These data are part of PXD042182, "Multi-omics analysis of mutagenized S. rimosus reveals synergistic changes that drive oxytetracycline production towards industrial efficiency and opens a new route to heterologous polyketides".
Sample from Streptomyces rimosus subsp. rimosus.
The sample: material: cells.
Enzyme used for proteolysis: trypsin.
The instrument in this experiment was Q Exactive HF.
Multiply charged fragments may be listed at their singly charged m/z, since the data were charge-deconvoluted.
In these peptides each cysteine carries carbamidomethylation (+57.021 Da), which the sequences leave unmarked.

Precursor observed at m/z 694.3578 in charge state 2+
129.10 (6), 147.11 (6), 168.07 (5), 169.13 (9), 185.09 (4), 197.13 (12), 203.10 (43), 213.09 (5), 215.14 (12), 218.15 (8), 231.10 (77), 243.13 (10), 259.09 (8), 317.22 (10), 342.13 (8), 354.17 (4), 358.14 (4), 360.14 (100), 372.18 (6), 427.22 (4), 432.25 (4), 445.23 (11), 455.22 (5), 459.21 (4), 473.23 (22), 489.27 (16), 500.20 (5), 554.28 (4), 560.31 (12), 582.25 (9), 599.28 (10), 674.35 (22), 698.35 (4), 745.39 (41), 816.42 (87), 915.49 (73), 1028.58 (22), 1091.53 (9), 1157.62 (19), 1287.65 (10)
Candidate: TEEIVAANAGDVAK, 0.99
Chemical formula: C58H98N16O23
Precursor error: +1.4 ppm
Bond coverage: 12 of 13
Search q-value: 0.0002
Precursor neutral mass: 1386.701 Da
Order taken from the database: T1-E2
Ion assignments:
129.10 6 y1-H2O
147.11 6 y1
168.07 5 unknown
169.13 9 unknown
185.09 4 unknown
197.13 12 unknown
203.10 43 a2
213.09 5 b2-H2O
215.14 12 int(EI-CO)
218.15 8 y2
231.10 77 b2
243.13 10 int(EI)
259.09 8 int(EE)
317.22 10 y3
342.13 8 b3-H2O
354.17 4 int(EEI-H2O)
358.14 4 int(NAGD)
360.14 100 b3
372.18 6 int(EEI)
427.22 4 unknown
432.25 4 y4
445.23 11 a4
455.22 5 b4-H2O
459.21 4 unknown
473.23 22 b4
489.27 16 y5
500.20 5 unknown
554.28 4 b5-H2O
560.31 12 y6
582.25 9 unknown
599.28 10 unknown
674.35 22 y7
698.35 4 unknown
745.39 41 y8
816.42 87 y9
915.49 73 y10
1028.58 22 y11
1091.53 9 unknown
1157.62 19 y12
1287.65 10 unknown